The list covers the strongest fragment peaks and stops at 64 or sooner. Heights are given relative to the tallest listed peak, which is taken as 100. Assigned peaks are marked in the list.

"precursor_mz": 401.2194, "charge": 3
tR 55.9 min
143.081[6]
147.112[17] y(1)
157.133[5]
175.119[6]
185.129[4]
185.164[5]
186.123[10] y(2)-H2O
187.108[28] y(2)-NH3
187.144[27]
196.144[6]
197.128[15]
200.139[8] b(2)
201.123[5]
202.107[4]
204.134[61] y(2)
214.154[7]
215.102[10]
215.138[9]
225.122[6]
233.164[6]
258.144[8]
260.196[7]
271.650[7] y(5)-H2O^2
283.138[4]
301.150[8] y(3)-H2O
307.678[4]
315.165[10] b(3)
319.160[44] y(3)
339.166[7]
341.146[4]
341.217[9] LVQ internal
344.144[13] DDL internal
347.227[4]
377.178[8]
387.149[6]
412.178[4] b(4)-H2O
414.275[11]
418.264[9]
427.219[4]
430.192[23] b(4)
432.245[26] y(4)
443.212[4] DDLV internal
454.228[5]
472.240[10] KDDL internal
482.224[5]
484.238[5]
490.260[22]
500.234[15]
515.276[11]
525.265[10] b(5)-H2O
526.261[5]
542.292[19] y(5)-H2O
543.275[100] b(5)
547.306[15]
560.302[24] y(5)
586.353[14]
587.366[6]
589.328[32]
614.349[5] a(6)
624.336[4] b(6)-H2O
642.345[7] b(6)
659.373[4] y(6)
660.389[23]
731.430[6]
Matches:
1. AKDDLVQIDGK (firm, 99%)
Formula: C51H88N14O19 | Mass error: +1.1 ppm | Intensity explained: 56% | Bonds covered: 9 of 10 | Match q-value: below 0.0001 | Protein's organism: Bdellovibrio bacteriovorus | Measured neutral mass: 1200.636 Da

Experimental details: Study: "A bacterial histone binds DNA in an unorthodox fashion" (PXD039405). Experimental condition: organism: Bdellovibrio bacteriovorus; material: cells; extract: whole cell extract; method: Q Exactive, HCD, 120 min gradient. The sample was digested using trypsin. Peptide fragmentation: HCD.